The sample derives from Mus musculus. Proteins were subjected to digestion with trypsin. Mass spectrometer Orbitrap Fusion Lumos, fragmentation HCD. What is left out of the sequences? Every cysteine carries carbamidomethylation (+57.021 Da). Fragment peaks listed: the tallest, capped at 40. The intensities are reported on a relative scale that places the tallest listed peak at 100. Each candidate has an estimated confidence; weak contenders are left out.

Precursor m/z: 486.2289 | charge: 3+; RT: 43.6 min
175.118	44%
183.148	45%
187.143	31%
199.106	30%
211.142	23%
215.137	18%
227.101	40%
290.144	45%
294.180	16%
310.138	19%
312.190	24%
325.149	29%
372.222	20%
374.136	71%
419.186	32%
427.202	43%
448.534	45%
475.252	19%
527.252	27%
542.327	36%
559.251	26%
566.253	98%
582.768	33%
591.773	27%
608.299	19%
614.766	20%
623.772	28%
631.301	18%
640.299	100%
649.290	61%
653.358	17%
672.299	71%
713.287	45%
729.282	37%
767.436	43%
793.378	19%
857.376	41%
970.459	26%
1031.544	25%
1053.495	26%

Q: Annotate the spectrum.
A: y1 +R = 175.118; y2 +D = 290.144; y3 +E = 419.186; y4 +F = 566.253; y5 +M(diox) = 729.282; y6 +K = 857.376; y7 +L = 970.459; y8(2+) +M(ox) = 559.251; y9(2+) +E = 623.772; y10(2+) +P = 672.299; y10(3+) = 448.534; b2 +LP = 211.142; y8-64 = 1053.495; y8-64(2+) = 527.252; y9-64(2+) = 591.773; y9-18(2+) = 614.766; y10-64(2+) = 640.299; a2 = 183.148; a3 = 312.190; int(PEM(ox)) = 374.136

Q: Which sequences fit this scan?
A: LPEM(ox)LKM(diox)FEDR - good